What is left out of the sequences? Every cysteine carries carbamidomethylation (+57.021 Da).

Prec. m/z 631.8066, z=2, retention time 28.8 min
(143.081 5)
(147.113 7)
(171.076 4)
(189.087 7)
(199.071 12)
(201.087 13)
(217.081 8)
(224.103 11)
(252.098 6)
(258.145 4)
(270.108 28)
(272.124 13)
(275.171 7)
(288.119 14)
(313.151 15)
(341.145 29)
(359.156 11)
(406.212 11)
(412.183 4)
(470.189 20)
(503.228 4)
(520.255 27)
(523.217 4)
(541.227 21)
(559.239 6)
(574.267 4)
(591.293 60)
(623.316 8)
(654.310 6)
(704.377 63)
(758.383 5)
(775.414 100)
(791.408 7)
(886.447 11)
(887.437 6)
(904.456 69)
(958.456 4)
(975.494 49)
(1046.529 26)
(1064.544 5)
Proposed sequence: ESAAQ[Deamidated]ALANMQK
Chance of being right: 0.99
Modified residues: deamidation on Q5
Calculated monoisotopic mass: 1261.5973 Da
Bonds covered: 10 of 11
Observed mass: 1261.599 Da
Order not fixed by the main ion series: E1-S2
Ions assigned:
(143.081 5) [internal AA]
(147.113 7) [y1]
(171.076 4) [unknown]
(189.087 7) [a2]
(199.071 12) [b2-H2O]
(201.087 13) [internal AQ[Deamidated]]
(217.081 8) [b2]
(224.103 11) [unknown]
(252.098 6) [unknown]
(258.145 4) [y2-NH3]
(270.108 28) [b3-H2O]
(272.124 13) [internal AAQ[Deamidated]]
(275.171 7) [y2]
(288.119 14) [b3]
(313.151 15) [unknown]
(341.145 29) [b4-H2O]
(359.156 11) [b4]
(406.212 11) [y3]
(412.183 4) [unknown]
(470.189 20) [b5-H2O]
(503.228 4) [y4-NH3]
(520.255 27) [y4]
(523.217 4) [unknown]
(541.227 21) [b6-H2O]
(559.239 6) [b6]
(574.267 4) [y5-NH3]
(591.293 60) [y5]
(623.316 8) [unknown]
(654.310 6) [b7-H2O]
(704.377 63) [y6]
(758.383 5) [y7-NH3]
(775.414 100) [y7]
(791.408 7) [unknown]
(886.447 11) [unknown]
(887.437 6) [y8-NH3]
(904.456 69) [y8]
(958.456 4) [unknown]
(975.494 49) [y9]
(1046.529 26) [y10]
(1064.544 5) [unknown]

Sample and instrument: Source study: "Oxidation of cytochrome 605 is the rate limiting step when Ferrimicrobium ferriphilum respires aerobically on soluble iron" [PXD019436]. Sample source (organism): Ferrimicrobium acidiphilum DSM 19497. The sample: strain: DSM 19497; material: cells. Digested with trypsin. Recorded with HCD fragmentation (instrument: Orbitrap Fusion).